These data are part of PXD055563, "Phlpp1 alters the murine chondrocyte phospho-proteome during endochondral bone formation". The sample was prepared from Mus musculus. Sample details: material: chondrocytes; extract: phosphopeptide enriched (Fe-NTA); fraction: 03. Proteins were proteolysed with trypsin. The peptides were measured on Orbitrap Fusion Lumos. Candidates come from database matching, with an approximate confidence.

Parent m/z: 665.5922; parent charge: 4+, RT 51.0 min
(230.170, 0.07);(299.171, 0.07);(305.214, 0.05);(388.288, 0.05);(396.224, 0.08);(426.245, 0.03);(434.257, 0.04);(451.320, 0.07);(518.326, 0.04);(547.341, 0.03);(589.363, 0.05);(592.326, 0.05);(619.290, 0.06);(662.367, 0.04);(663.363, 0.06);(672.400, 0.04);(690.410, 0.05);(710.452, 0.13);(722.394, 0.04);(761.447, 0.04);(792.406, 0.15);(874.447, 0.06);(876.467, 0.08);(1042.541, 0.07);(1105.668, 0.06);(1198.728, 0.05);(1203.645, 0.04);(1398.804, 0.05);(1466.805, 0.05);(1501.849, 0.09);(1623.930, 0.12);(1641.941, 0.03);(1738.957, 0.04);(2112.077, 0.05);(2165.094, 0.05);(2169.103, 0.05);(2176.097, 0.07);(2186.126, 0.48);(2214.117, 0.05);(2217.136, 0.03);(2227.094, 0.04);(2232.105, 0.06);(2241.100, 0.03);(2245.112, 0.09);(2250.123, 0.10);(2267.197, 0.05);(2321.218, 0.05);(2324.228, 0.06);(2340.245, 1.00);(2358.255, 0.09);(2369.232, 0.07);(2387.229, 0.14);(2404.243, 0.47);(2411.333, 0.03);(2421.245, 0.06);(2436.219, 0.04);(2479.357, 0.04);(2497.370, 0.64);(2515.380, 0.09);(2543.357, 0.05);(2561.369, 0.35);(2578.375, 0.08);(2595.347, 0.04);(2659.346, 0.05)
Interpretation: (+304.21)-ELM(+15.99)EDS(+79.97)RAEGEK(+304.21)EK(+304.21)
Conf.: 0.90
PTMs: a TMTpro tag on the N-terminus, oxidation on M3, phosphorylation on S6, a TMTpro tag on K12 and a TMTpro tag on K14 | Elemental formula: C90[13C]21H187N22[15N]6O41PS | Mass error: +0.1 ppm | Explained intensity: 9% | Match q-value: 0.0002 | Source protein: Sushi domain containing 5 (Susd5, G3UW60) | Measured neutral mass: 2658.340 Da
Matched peaks:
* 305.21 = whole tag
* 434.26 = b1
* 451.32 = y1
* 547.34 = b2
* 874.45 = b5-CH4SO
* 1198.73 = y5
* 1398.80 = y7
* 1623.93 = y9-H3PO4
* 1738.96 = y10-H3PO4
* 2659.35 = prec